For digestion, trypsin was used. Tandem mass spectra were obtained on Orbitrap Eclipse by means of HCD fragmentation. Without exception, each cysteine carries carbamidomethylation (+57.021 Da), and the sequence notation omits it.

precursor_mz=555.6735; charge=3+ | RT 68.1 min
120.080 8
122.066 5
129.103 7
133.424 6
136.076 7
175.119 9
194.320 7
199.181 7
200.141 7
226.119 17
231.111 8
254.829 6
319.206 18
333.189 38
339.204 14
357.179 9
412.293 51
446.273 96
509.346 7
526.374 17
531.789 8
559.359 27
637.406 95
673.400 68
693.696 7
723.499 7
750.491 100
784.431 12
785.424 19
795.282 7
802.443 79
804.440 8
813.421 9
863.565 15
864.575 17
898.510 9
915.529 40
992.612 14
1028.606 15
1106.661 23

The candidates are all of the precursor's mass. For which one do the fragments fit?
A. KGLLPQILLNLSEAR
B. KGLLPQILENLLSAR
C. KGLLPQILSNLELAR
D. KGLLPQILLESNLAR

KGLLPQILENLLSAR, choice B.

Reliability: 99%
Fragment assignments: {"750.491": "b7+", "446.273": "y4+", "637.406": "b6+", "802.443": "y7+", "673.400": "y6+", "412.293": "b4+", "915.529": "y8+", "333.189": "y3+", "559.359": "y5+", "1106.661": "b10+", "785.424": "y7-NH3+", "319.206": "b6++", "226.119": "internal PQ", "1028.606": "y9+", "863.565": "b8+", "992.612": "b9+", "339.204": "internal LPQ", "784.431": "y7-H2O+", "898.510": "y8-NH3+", "175.119": "y1+", "357.179": "internal LEN", "509.346": "b5+"}